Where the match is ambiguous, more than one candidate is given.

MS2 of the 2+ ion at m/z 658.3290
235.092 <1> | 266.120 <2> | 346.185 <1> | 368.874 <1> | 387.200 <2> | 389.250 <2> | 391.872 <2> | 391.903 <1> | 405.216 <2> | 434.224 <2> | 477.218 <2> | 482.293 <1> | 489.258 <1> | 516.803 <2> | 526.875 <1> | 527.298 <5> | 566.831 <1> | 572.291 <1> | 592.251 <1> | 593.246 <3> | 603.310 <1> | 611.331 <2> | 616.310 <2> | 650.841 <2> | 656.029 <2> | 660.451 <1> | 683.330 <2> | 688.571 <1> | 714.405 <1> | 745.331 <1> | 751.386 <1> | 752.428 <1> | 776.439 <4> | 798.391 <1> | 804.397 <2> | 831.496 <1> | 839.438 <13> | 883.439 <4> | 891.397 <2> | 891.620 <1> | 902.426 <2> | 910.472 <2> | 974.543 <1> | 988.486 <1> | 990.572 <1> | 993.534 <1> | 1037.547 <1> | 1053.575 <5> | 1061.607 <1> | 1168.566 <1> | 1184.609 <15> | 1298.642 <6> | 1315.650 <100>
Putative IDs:
1. MMK(+86.04)DLEGLHR: probable
PTMs: hydroxyisobutyrylation on K3 | Molecular formula: C55H94N16O17S2 | Precursor error: +0.8 ppm | Explained intensity: 68% | Bond coverage: 6 of 9 | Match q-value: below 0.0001 | Source protein: Stromal interaction molecule 1 (Stim1, P70302) | Residues: 244-253 | Protein's organism: Mus musculus | Observed mass: 1314.643 Da | Order taken from the database: E6-G7, L8-R10
Matched peaks:
y5	611.331
y7	839.438
y8	1053.575
y8²⁺	527.298
y9	1184.609
b3	477.218
b4	592.251
b7	891.397
a2	235.092
parent	1315.650
internal-K(+86.04)DLE	572.291

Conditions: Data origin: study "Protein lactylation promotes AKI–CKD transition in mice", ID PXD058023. Species of origin: Mus musculus. Kidney tissue ground in liquid nitrogen and lysed in 8 M urea with deacetylase inhibitors (NAM, TSA). Proteins reduced with DTT, alkylated with iodoacetamide and digested with trypsin. Lactyl-lysine peptides enriched, analysed by LC-MS/MS on a timsTOF Pro. Recorded for this sample: material: kidney. Digestion: trypsin. The peptides were measured on timsTOF Pro. The peak lists were processed by MaxQuant, which moves fragments of known charge to their 1+ m/z.